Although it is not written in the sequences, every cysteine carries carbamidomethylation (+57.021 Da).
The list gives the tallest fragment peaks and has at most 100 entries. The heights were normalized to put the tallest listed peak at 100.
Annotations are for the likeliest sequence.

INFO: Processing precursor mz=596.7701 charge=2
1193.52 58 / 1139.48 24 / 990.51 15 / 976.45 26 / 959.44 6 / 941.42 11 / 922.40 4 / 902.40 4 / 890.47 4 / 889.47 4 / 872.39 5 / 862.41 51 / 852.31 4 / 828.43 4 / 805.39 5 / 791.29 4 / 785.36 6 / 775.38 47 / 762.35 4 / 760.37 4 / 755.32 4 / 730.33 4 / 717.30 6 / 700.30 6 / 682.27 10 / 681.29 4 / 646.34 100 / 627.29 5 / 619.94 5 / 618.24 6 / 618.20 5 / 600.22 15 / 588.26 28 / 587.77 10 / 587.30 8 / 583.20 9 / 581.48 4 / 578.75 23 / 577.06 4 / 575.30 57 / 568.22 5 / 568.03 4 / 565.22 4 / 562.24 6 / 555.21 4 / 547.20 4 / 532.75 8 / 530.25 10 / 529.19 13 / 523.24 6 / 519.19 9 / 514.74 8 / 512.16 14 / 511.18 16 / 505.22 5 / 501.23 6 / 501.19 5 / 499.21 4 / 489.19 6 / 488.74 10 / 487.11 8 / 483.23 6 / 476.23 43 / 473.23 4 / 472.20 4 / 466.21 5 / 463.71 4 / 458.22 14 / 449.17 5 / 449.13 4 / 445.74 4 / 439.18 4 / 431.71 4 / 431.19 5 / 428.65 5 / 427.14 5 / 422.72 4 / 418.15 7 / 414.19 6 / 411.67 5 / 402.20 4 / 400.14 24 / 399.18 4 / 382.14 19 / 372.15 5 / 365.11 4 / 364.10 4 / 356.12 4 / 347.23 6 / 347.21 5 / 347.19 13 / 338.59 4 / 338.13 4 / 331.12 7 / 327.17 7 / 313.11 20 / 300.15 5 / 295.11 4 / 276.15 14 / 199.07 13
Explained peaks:
276.15 → y2 +EK
347.19 → y3 +A
476.23 → y4 +E
575.30 → y5 +V
646.34 → y6 +A
775.38 → y7 +E
862.41 → y8 +S
431.71 → y8²⁺
976.45 → y9 +N
488.74 → y9²⁺
331.12 → b3 +ESN
418.15 → b4 +S
547.20 → b5 +E
618.24 → b6 +A
717.30 → b7 +V
458.22 → y4-H2O
959.44 → y9-NH3
523.24 → y10-H2O²⁺
199.07 → b2-H2O
313.11 → b3-H2O
400.14 → b4-H2O
529.19 → b5-H2O
600.22 → b6-H2O
587.77 → precursor-H2O²⁺
588.26 → precursor-NH3²⁺
300.15 → internal EAV
ID: ESNSEAVEAEK 99%
Mods: none | Intensity explained: 51% | Cleavages seen: 8 of 10 | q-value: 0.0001 | Order not shown by the fragments: E1-S2, E10-K11

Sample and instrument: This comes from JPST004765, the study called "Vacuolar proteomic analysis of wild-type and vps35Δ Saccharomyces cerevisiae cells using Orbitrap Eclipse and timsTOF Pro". The material is from Saccharomyces cerevisiae. The sample: strain: BY4741; material: isolated vacuoles; genotype: vps35 deletion; time: stationary phase. Digestion enzyme: trypsin.